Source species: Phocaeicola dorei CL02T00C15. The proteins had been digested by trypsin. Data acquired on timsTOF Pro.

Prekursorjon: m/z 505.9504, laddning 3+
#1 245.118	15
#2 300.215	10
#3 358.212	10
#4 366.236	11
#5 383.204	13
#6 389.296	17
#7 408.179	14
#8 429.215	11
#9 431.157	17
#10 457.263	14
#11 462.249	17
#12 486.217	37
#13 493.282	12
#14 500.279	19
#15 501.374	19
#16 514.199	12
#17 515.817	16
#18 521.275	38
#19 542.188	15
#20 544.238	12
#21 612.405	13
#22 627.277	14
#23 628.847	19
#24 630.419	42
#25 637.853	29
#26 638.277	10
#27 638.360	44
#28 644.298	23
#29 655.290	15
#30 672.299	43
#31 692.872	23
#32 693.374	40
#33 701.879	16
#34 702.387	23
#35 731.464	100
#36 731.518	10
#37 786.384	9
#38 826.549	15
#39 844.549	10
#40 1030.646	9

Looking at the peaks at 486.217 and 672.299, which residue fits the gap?
The spacing of 186.082 matches tryptophan (W), whose residue mass is 186.079.

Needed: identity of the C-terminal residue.
Lysine, i.e. K.

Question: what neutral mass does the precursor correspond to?
1514.829 Da. Working: subtract the proton mass 1.00728 from the m/z, then multiply by 3.

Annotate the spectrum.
{"731.46": "y(6)", "638.36": "y(10)++ 13C", "672.30": "b(5)", "630.42": "y(5)", "693.37": "y(11)-NH3++", "486.22": "b(4)", "637.85": "y(10)++", "692.87": "y(11)-H2O++", "702.39": "y(11)++ 13C", "644.30": "a(5)", "500.28": "p-NH3+++", "501.37": "y(4)", "628.85": "y(10)-H2O++", "431.16": "internal-DEW", "701.88": "y(11)++", "515.82": "y(8)++", "457.26": "internal-LTEL", "612.41": "y(5)-H2O", "544.24": "internal-DEWL", "366.24": "y(6)++", "429.22": "internal-EWL", "844.55": "y(7)"}

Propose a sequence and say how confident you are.
LQDEWLTELLKK
Reliability: very strong
Lower-ranked matches: none

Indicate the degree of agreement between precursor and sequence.
The error is -3.3 ppm, given a calculated m/z of 505.9521.

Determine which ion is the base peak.
m/z 731.464 corresponds to y(6), i.e. the last 6 residues (TELLKK), charge 1+.

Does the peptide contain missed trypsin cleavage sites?
The chain stayed uncut after K11, which makes 1.

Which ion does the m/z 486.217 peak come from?
m/z 486.217 is labelled b(4), which refers to the first 4 residues (LQDE), charge 1+.